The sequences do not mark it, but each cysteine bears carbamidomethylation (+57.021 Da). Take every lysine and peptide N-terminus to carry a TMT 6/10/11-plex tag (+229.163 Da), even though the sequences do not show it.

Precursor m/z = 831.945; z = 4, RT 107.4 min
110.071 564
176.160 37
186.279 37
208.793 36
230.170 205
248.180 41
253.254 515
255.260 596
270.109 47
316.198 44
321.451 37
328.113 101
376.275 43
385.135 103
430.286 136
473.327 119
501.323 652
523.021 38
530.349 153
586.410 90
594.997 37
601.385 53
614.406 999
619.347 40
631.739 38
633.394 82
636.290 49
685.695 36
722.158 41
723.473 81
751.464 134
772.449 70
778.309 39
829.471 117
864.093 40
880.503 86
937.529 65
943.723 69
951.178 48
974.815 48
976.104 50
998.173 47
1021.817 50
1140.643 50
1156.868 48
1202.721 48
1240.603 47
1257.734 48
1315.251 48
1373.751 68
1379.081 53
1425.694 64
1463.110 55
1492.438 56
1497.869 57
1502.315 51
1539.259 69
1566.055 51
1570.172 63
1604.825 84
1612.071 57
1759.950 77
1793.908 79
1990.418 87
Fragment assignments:
ion	m/z
b4	614.406
b3	501.323
imm. H	110.071
tag ion	230.170
y3	530.349
b2	430.286
b5	751.464
y2	473.327
y7	829.471
internal-GPDD	385.135
internal-PDD	328.113
a4	586.410
b6	880.503
a5	723.473
y6	772.449
b7	937.529
y12-17	1497.869
y4	601.385
internal-GPD	270.109
y1	376.275
Candidates:
1. SIAIHEGPDDLGM[Oxidation]GGDAGSLKGGNAGPK (0.85)
2. something unlisted (0.15)
Modifications: oxidation on M13 | Formula: C133[13C]12H237N36[15N]3O47S | Calculated mass: 3323.7388 Da | Share of listed intensity explained: 54% | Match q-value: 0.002

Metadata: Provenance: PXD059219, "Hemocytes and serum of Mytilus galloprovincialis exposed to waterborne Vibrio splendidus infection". Biological source: Mytilus galloprovincialis. The proteins had been digested by trypsin. MS instrument: LTQ Orbitrap Elite.